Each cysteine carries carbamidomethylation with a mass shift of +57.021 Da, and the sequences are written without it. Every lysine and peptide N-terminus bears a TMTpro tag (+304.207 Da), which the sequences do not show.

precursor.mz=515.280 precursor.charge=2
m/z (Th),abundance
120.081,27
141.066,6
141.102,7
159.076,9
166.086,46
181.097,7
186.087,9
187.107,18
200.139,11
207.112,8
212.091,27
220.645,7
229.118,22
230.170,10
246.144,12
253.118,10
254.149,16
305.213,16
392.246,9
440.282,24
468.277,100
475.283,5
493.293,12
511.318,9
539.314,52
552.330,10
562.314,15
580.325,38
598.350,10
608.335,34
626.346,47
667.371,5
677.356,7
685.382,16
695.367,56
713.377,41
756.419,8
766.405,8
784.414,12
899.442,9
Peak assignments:
468.277 b1+
695.367 b4-H2O+
539.314 b2+
626.346 b3+
713.377 b4+
608.335 b3-H2O+
440.282 a1+
229.118 y2-NH3+
305.213 whole tag
685.382 a4+
246.144 y2+
784.414 b5+
598.350 a3+
159.076 int AS
186.087 int AN
511.318 a2+
766.405 b5-H2O+
756.419 a5+
141.066 int AS-H2O
Suggested sequence: YASSANL
Assignment confidence: near certain, 98%
Mods: only the fixed ones; Intensity explained: 62%; Cleavages seen: 5 of 6; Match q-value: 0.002; Source protein: Alpha-1-antiproteinase (SERPINA1, P34955); Peptide ends: one end was not made by the enzyme; Order not fixed by the main ion series: N6-L7

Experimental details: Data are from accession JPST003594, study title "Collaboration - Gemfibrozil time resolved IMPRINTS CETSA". The sample was prepared from Homo sapiens. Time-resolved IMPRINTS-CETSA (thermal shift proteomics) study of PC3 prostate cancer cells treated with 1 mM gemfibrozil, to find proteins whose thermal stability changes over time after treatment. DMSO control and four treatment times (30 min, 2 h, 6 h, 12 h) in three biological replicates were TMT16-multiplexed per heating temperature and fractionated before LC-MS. Sample conditions: strain: PC3; fraction: 5. Enzymatic digestion was performed using trypsin. Note that the data were acquired on Q Exactive with HCD fragmentation.